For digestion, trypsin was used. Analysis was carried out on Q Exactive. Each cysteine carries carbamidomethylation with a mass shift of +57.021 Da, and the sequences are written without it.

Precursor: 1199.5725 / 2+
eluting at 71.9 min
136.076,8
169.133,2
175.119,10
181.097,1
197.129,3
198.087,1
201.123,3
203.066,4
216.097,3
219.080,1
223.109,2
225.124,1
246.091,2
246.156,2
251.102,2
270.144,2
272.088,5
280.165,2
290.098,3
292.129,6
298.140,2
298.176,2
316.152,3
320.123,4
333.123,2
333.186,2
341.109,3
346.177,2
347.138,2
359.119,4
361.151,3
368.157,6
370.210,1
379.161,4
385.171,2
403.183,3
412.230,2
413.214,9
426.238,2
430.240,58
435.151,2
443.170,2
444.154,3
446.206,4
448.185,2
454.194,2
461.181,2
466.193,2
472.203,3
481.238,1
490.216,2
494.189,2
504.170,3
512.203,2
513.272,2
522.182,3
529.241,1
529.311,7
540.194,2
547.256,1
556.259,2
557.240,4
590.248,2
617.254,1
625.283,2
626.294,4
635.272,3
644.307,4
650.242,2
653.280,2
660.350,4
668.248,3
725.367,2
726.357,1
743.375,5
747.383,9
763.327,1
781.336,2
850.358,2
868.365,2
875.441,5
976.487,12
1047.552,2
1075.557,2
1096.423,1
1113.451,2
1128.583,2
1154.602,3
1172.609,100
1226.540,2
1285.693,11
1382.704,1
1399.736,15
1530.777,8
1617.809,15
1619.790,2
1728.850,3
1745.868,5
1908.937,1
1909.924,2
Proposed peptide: LSDSSYQSMNIPVTQSMVPSAR
Confidence: 99%
Formula: C100H164N28O36S2
Theoretical neutral mass: 2397.1304 Da
Precursor mass error: +0.0 ppm
Explained intensity: 83%
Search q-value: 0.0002
Order not fixed by the main ion series: L1-S2
Ions assigned: y1 (175.119), y2 (246.156), y3 (333.186), y4 (430.240), y5 (529.311), y6 (660.350), y7 (747.383), y8 (875.441), y9 (976.487), y10 (1075.557), y11 (1172.609), y12 (1285.693), y13 (1399.736), y14 (1530.777), y15 (1617.809), y16 (1745.868), y17 (1908.937), b2 (201.123), b3 (316.152), b4 (403.183), b5 (490.216), b6 (653.280), b7 (781.336), b8 (868.365), b10 (1113.451), b11 (1226.540), y4-18 (412.230), y4-17 (413.214), y11-18 (1154.602), y13-17 (1382.704), y16-17 (1728.850), b3-18 (298.140), b4-18 (385.171), b5-18 (472.203), b6-18 (635.272), b7-18 (763.327), b8-18 (850.358), b10-17 (1096.423), a6 (625.283), internal PV-28 (169.133), internal PV (197.129), internal QS-18 (198.087), internal SD (203.066), internal QS (216.097), internal SM (219.080), internal SY-28 (223.109), internal MN (246.091), internal SY (251.102), internal SDS-18 (272.088), internal PVT-18 (280.165), internal SDS (290.098), internal YQ (292.129), internal PVT (298.176), internal SMN (333.123), internal QSM (347.138), internal SYQ-18 (361.151), internal SYQ (379.161), internal PVTQ (426.238), internal SMNI (446.206), internal TQSM (448.185), internal QSMN (461.181), internal SSYQ (466.193), internal PVTQSM (644.307), imm Y (136.076), y17 M+1 (1909.924)